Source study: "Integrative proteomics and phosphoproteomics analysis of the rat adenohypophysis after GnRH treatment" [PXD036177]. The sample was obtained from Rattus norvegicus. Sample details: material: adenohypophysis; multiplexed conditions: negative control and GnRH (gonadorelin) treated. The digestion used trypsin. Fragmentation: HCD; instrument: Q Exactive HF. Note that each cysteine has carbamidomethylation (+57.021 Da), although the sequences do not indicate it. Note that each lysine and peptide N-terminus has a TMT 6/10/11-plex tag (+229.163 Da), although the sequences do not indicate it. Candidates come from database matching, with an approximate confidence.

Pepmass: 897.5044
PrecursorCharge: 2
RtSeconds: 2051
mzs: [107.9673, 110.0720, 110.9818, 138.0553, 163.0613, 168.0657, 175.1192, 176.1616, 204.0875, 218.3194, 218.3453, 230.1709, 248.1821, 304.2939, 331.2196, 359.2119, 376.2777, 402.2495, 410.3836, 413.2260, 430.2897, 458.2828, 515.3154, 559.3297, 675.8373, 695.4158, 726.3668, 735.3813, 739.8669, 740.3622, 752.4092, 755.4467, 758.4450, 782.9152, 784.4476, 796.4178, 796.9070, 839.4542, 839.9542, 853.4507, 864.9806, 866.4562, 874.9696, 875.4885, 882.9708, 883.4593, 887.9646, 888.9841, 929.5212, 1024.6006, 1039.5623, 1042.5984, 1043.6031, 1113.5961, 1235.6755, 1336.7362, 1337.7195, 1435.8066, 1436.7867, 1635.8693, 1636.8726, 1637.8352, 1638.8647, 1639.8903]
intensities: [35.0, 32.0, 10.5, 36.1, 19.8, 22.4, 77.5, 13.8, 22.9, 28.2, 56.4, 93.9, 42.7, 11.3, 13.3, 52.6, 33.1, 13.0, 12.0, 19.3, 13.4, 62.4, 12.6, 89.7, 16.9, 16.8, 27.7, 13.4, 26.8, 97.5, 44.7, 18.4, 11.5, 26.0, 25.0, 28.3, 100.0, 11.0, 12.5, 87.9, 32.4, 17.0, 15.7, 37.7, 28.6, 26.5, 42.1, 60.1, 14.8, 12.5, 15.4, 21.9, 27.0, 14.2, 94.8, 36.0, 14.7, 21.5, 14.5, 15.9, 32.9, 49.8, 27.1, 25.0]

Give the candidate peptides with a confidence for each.
EVTPVSSIPIETHR (firm)

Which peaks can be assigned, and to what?
imm(H) = 110.0720; y1 = 175.1192; tag ion = 230.1709; a1 = 331.2196; b1 = 359.2119; y3 = 413.2260; a2 = 430.2897; b2 = 458.2828; b3 = 559.3297; y6-NH3 = 735.3813; y6 = 752.4092; b5 = 755.4467; parent-NH3++ = 888.9841; b7 = 929.5212; b8-H2O = 1024.6006; y9 = 1039.5623; b8 = 1042.5984; b8 M+1 = 1043.6031; y11 = 1235.6755; y12 = 1336.7362; y13 = 1435.8066

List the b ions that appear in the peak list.
b1, b2, b3, b5, b7 and b8.

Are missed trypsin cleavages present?
Zero missed sites.

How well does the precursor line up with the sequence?
Using the theoretical m/z of 897.5016, one obtains an error of +3.1 ppm.